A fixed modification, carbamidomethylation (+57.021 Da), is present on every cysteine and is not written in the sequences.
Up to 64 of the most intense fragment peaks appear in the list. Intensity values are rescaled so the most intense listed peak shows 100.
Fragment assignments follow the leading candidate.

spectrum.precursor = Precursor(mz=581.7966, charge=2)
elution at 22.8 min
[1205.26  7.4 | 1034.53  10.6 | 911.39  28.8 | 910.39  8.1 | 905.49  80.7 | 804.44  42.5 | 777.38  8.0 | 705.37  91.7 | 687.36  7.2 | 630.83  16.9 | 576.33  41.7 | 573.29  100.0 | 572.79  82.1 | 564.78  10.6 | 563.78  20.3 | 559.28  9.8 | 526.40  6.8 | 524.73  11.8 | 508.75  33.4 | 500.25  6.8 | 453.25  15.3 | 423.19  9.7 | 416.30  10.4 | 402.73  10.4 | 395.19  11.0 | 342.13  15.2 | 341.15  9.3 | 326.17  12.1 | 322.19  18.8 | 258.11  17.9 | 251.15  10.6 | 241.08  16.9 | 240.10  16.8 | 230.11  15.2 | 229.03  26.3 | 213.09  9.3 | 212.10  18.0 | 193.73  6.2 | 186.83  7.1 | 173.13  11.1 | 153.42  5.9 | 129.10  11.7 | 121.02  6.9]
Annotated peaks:
- 416.30: y_3
- 576.33: y_4
- 705.37: y_5
- 804.44: y_6
- 402.73: y_6 2+
- 905.49: y_7
- 453.25: y_7 2+
- 1034.53: y_8
- 258.11: b_2
- 508.75: b_8 2+
- 129.10: y_1-H2O
- 687.36: y_5-H2O
- 240.10: b_2-H2O
- 241.08: b_2-NH3
- 341.15: b_3-H2O
- 342.13: b_3-NH3
- 230.11: a_2
- 572.79: precursor-H2O 2+
- 573.29: precursor-NH3 2+
Proposed peptides:
1. QETVECLRK (prob. 99%)
Modified residues: only the fixed ones
Calculated monoisotopic mass: 1161.5812 Da
Precursor error: -2.2 ppm
Intensity explained: 69%
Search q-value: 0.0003
From protein: Calcium/calmodulin-dependent protein kinase type II subunit gamma (CAMK2G, Q13555)
Protein positions: 285-293
Measured neutral mass: 1161.579 Da
Residues whose order the peaks leave open: L7-R8

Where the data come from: Source species: Homo sapiens. Recorded for this sample: material: frontal cortex; clinical group: Alzheimer's disease. Proteolytic enzyme: trypsin. The peptide ions were fragmented by HCD; the mass spectrometer was Orbitrap Eclipse.